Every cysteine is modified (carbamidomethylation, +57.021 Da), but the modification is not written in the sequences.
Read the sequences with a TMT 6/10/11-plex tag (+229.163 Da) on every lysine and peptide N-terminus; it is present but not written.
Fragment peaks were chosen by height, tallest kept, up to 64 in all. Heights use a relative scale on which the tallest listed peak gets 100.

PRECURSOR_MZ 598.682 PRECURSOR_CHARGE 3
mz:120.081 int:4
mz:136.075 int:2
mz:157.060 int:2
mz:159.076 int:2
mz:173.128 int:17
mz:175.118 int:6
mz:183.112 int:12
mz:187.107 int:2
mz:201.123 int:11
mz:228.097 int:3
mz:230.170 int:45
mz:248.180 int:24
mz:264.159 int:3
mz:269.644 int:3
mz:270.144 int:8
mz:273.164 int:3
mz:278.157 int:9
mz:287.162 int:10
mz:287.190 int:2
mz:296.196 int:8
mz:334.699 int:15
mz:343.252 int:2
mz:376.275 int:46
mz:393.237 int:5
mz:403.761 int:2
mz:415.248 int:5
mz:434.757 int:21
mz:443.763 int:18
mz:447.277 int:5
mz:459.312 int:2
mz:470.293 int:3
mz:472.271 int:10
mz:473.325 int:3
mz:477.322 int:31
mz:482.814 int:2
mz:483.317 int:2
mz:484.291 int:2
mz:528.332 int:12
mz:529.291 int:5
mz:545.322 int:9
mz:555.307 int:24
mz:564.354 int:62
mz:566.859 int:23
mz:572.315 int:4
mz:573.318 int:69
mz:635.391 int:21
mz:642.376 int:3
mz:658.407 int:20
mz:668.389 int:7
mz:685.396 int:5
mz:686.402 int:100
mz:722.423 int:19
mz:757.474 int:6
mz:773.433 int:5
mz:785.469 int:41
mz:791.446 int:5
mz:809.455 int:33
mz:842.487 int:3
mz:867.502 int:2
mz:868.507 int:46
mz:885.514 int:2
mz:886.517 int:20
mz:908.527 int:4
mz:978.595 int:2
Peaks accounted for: int GT 159.08 | int VT-CO 173.13 | int VT-H2O 183.11 | int VS 187.11 | int VT 201.12 | tag ion 230.17 | b1+ 287.19 | y1+ 376.28 | b2+ 415.25 | y2-H2O+ 459.31 | b3+ 472.27 | y2+ 477.32 | a4+ 545.32 | b4-H2O+ 555.31 | y3+ 564.35 | b4+ 573.32 | y4+ 635.39 | a5+ 658.41 | b5-H2O+ 668.39 | b5+ 686.40 | y5+ 722.42 | a6+ 757.47 | b6+ 785.47 | y6-H2O+ 791.45 | y6+ 809.46 | b7-H2O+ 868.51 | b7+ 886.52 | y7+ 908.53
Match: GQGTLVTVSSASTK
Probability: 0.99
Modifications: only the fixed ones | Formula: C71[13C]8H138N18[15N]2O26 | Explained intensity: 74% | Backbone bonds with an ion: 13 of 13 | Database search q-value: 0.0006 | Protein's organism: Homo sapiens | Measured neutral mass: 1793.024 Da | Residues whose order the peaks leave open: none

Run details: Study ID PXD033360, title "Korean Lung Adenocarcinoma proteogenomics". This sample is of Homo sapiens origin. enzyme=trypsin. Spectra were acquired by HCD fragmentation; the instrument was Q Exactive.